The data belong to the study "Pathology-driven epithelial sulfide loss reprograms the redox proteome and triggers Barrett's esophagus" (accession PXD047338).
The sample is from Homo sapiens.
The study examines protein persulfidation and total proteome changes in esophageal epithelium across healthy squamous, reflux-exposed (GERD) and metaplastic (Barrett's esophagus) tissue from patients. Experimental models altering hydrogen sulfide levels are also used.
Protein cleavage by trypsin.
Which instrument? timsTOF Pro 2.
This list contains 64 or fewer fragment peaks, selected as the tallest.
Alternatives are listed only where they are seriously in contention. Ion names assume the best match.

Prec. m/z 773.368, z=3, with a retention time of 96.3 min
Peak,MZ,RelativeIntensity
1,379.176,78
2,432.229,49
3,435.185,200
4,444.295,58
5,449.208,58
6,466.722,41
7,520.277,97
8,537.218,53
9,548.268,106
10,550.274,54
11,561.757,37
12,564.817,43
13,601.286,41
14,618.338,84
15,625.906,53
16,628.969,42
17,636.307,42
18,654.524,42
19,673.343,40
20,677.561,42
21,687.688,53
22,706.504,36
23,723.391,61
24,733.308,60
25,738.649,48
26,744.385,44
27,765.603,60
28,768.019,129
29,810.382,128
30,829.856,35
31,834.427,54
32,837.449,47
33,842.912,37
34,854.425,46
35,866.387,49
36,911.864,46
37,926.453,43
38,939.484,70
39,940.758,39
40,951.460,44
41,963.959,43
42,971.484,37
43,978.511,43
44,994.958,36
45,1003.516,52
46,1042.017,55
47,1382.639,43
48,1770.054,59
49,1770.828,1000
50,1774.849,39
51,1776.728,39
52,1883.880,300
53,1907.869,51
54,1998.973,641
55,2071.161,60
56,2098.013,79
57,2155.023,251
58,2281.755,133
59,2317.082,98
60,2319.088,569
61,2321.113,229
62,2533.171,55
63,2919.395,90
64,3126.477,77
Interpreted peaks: 1770.83 = y14 | 1883.88 = y15 +I | 1998.97 = y16 +D | 2098.01 = y17 +V | 2155.02 = y18 +G | 435.19 = b4 | 548.27 = b5 +I | 618.34 = y5-NH3 | 520.28 = y8-H2O(2+)
Possible identities: {"YGVDIPEDENEKM[+15.9949]FFLIDK": "90%"}
Modified residues: oxidation on M13 | Monoisotopic mass: 2317.0824 Da | Backbone bonds with an ion: 5 of 18 | Taxon: Homo sapiens | Precursor neutral mass: 2317.082 Da